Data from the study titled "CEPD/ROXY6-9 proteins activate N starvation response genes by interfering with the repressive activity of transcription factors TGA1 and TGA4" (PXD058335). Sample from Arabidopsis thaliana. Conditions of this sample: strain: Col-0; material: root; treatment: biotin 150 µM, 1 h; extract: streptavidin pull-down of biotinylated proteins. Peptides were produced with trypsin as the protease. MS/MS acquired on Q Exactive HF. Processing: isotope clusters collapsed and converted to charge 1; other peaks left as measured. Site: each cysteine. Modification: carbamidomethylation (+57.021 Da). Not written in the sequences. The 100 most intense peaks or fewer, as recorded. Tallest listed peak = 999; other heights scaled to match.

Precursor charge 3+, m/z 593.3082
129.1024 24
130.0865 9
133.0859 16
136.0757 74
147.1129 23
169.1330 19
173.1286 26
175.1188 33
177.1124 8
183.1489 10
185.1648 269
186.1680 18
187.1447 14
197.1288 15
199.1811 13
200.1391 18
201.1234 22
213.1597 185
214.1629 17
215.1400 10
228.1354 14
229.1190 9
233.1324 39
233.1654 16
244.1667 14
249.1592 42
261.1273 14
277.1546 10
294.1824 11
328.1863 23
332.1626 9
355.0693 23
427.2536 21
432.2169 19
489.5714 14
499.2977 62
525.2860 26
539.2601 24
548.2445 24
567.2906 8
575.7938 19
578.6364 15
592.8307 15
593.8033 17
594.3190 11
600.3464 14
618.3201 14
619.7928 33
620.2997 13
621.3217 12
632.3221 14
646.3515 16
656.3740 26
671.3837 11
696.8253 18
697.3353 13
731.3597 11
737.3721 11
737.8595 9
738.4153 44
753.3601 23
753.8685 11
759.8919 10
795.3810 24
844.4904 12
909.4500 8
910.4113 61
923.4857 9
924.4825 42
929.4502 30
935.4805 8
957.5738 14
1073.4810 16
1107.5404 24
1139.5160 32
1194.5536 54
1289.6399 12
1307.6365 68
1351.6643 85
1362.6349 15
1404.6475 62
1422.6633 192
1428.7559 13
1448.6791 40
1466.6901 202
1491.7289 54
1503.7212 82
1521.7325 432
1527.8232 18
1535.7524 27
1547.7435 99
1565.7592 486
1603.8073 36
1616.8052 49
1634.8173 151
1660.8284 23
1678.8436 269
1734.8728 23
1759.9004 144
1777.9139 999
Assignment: no reliable match